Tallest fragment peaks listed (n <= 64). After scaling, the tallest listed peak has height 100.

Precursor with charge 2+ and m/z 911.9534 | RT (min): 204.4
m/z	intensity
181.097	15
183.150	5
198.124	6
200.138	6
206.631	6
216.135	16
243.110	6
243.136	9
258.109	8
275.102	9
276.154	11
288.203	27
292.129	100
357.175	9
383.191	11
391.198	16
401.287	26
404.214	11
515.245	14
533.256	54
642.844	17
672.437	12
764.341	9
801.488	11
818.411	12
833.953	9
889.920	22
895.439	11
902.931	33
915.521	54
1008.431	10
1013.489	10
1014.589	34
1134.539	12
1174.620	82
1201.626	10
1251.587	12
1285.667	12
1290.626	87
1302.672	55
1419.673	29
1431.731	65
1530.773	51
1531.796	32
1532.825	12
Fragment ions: y2 +IR at 288.203, y3 +I at 401.287, y6 +ASI at 672.437, y7 +E at 801.488, y8 +N at 915.521, y9 +V at 1014.589, y10 +C[+57.0215] at 1174.620, y11 +Q at 1302.672, y12 +E at 1431.731, y13 +V at 1530.773, b2 +YQ at 292.129, b3 +V at 391.198, y11-17 at 1285.667, y11-18^2+ at 642.844, b2-17 at 275.102, int. EQ at 258.109, int. QVE at 357.175
Rank 1: YQVEQC[+57.0215]VNEASIIIR picked at isotope +1, 0.90
Mods: carbamidomethylation on C6 | Molecular formula: C78H128N22O26S | Theoretical neutral mass: 1820.9091 Da | Explained intensity: 55% | Backbone bonds with an ion: 10 of 14 | From protein: Spermatid perinuclear RNA-binding protein (STRBP, Q96SI9) | Protein positions: 137-151 | Species: Homo sapiens | Order not fixed by the main ion series: Y1-Q2, A10-I12, I14-R15

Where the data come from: The sample was sourced from Homo sapiens. A methods benchmark asking whether a fast online 2D SCX-RP UHPLC-MS/MS workflow can match or beat long-gradient 1D RP UHPLC-MS/MS for proteome coverage, given total analysis time and sample amount. A human cell lysate digest was analysed by 1D runs with gradients from 45 to 600 min in triplicate, and by 2D runs with short or long gradients over SCX salt-step fractions. The sample: material: cell lysate tryptic digest; method: 1D RP UHPLC-MS/MS, 480 min gradient. Digestion enzyme: trypsin. The experiment used HCD for fragmentation.